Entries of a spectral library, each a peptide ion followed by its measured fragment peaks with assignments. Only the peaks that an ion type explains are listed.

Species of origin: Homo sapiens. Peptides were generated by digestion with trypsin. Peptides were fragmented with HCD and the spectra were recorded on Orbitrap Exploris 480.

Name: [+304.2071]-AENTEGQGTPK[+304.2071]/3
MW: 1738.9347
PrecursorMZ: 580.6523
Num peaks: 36
141.066 46 int(GT-H2O)
158.092 36 int(GQ-CO)
159.076 68 int(GT)
169.061 105 int(EG-H2O)
186.087 188 int(GQ)
187.071 32 int(EG)
213.087 34 int(TE-H2O)
226.082 64 int(EN-H2O)
231.098 37 int(TE)
243.109 46 int(GQG)
244.093 17 int(EN)
269.124 24 int(QGT-H2O)
274.690 302 y2^2
287.135 19 int(QGT)
305.214 164 cleaved tag
344.719 48 y4-H2O^2
348.257 48 a1
376.251 269 b1
451.320 418 y1
477.300 40 a2
505.294 315 b2
548.373 999 y2
591.342 44 a3
601.328 18 b3-H2O
619.337 378 b3
649.420 33 y3
688.432 62 y4-H2O
692.390 69 a4
702.374 162 b4-H2O
706.442 82 y4
720.385 278 b4
821.433 63 a5
831.417 33 b5-H2O
849.427 171 b5
906.449 96 b6
1034.509 31 b7
Probability: 0.99

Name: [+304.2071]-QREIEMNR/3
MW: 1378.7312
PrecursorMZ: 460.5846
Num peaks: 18
112.087 220 Imm-R-NH3
157.108 47 y1-H2O
158.092 218 y1-NH3
175.119 999 y1
272.135 63 y2-NH3
289.162 27 y2
305.214 124 cleaved tag
359.713 24 b3^2
420.202 95 y3
433.273 61 b1
480.775 77 b5^2
549.244 116 y4
572.347 28 b2-NH3
662.330 88 y5
701.388 36 b3-NH3
773.362 41 y6-H2O
791.369 94 y6
930.444 52 y7-NH3
Probability: 0.99

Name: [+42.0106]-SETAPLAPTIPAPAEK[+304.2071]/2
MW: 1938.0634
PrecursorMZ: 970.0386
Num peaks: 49
141.102 56 int(AP-CO)
169.097 118 int(AP)
171.113 23 int(PT-CO)
181.097 145 int(PT-H2O)
183.149 217 int(PL-CO)
199.108 82 int(PT)
211.144 334 int(PL)
241.082 142 b2-H2O
252.134 52 int(TAP-H2O)
259.092 53 b2
266.150 13 int(PAP)
270.145 59 int(TAP)
282.181 393 int(APL)
294.181 102 int(PTI-H2O)
298.140 36 int(PAE)
305.214 43 cleaved tag
312.192 43 int(PTI)
332.145 41 a3
337.187 21 int(PAPA)
342.129 999 b3-H2O
353.218 25 int(APLA)
360.140 214 b3
379.234 16 int(PLAP)
383.229 27 int(TAPL)
409.244 26 int(PTIP)
413.166 702 b4-H2O
431.177 233 b4
451.320 226 y1
466.229 29 int(PAPAE)
480.281 52 int(PLAPT)
510.219 21 b5-H2O
528.230 94 b5
562.352 18 y2-H2O
580.362 152 y2
593.366 17 int(PLAPTI)
623.303 16 b6-H2O
641.314 23 b6
651.399 63 y3
712.352 12 b7
730.441 30 y4-H2O
748.452 947 y4
819.489 109 y5
898.530 33 y6-H2O
916.541 963 y6
1029.627 57 y7
1130.675 13 y8
1209.713 12 y9-H2O
1227.727 173 y9
1298.765 12 y10
Probability: 0.99